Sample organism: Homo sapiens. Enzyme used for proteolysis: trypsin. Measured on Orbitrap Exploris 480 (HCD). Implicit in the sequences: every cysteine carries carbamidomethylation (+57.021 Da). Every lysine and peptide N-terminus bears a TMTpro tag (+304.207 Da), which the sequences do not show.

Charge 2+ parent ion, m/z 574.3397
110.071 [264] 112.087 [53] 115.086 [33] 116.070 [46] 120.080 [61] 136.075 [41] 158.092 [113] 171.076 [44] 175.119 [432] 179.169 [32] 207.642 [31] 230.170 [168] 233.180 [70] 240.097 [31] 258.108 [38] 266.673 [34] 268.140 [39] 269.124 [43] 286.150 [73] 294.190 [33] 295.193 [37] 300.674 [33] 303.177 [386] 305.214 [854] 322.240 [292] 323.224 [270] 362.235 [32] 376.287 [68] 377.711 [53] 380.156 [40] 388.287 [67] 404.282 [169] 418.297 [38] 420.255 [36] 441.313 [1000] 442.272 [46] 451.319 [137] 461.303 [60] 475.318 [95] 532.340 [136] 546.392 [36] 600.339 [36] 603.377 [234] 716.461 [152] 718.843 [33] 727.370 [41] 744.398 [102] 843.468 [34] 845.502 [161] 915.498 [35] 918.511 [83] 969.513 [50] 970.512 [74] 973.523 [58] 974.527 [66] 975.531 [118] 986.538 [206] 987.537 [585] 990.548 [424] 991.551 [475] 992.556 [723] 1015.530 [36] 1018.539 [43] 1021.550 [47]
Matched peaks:
y1 +R	175.119
y2 +Q	303.177
y6	744.398
b1 +V	404.282
b2 +Q	532.340
b3 +A	603.377
b4 +L	716.461
b5 +E	845.502
y1-NH3	158.092
y2-NH3	286.150
y6-NH3	727.370
a1	376.287
R-NH3 immonium	112.087
cleaved tag	305.214
Plausible peptides:
1) VQALEQR (0.99)
Modified residues: only the fixed ones | Molecular formula: C43[13C]7H87N13[15N]2O15 | Error: -2.9 ppm | Explained intensity: 32% | Bond coverage: 6 of 6 | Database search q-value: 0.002 | Protein's organism: Homo sapiens | Measured neutral mass: 1146.665 Da | Order taken from the database: none